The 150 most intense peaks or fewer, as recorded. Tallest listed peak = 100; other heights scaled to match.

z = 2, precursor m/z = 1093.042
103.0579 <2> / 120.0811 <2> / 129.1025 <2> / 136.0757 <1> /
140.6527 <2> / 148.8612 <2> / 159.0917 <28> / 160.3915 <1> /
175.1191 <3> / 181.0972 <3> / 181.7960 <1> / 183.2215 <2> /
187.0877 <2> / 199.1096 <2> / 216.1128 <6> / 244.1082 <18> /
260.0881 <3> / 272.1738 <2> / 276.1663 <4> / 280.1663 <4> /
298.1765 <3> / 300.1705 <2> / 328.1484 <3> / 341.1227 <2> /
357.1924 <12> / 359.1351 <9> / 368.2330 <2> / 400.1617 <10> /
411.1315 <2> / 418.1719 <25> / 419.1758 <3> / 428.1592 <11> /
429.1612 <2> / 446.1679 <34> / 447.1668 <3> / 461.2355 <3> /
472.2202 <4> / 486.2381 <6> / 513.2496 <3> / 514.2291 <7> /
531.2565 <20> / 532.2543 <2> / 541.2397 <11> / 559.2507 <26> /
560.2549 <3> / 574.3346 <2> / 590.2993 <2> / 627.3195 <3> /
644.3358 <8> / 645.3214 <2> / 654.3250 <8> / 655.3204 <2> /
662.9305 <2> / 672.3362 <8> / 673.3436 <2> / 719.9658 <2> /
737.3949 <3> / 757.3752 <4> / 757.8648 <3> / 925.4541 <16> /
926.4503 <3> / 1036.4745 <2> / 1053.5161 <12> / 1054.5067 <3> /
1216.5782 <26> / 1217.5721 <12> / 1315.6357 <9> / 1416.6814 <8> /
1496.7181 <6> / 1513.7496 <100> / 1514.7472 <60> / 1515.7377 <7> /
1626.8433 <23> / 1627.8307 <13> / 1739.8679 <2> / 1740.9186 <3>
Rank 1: SN[+0.9840]GWILPTVYQGMYNAITR, 0.95
Theoretical neutral mass: 2184.0674 Da | Protein: Aldo-keto reductase family 7 member A3 (AKR7A3, O95154) | Position in protein: 159-177 | Taxon: Homo sapiens | Observed mass: 2184.069 Da
Peak labels: [(136.08, "immonium Y"), (159.09, "immonium W"), (175.12, "y1"), (181.10, "internal PT-H2O"), (199.11, "internal PT"), (216.11, "internal GW-CO"), (244.11, "internal GW"), (260.09, "b3"), (272.17, "internal WI-CO"), (276.17, "y2"), (280.17, "internal PTV-H2O"), (298.18, "internal PTV"), (300.17, "internal WI"), (357.19, "internal GWI"), (359.14, "internal N[+0.9840]GW"), (418.17, "a4"), (419.18, "a4 isotope"), (428.16, "b4-H2O"), (429.16, "b4-H2O isotope"), (446.17, "b4"), (447.17, "b4 isotope"), (472.22, "internal N[+0.9840]GWI"), (531.26, "a5"), (541.24, "b5-H2O"), (559.25, "b5"), (560.25, "b5 isotope"), (574.33, "y5"), (654.33, "b6-H2O"), (672.34, "b6"), (673.34, "b6 isotope"), (737.39, "y6"), (757.38, "y13++"), (925.45, "y8"), (926.45, "y8 isotope"), (1053.52, "y9"), (1216.58, "y10"), (1217.57, "y10 isotope"), (1315.64, "y11"), (1496.72, "y13-NH3"), (1513.75, "y13"), (1514.75, "y13 isotope"), (1515.74, "y13 2nd isotope"), (1626.84, "y14")]

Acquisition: Species: Homo sapiens. Conditions of this sample: run type: fraction series; material: kidney cortex biopsy, pooled; fraction: gel slice 16. Enzyme used for proteolysis: trypsin. Analysis was carried out on Q Exactive HF.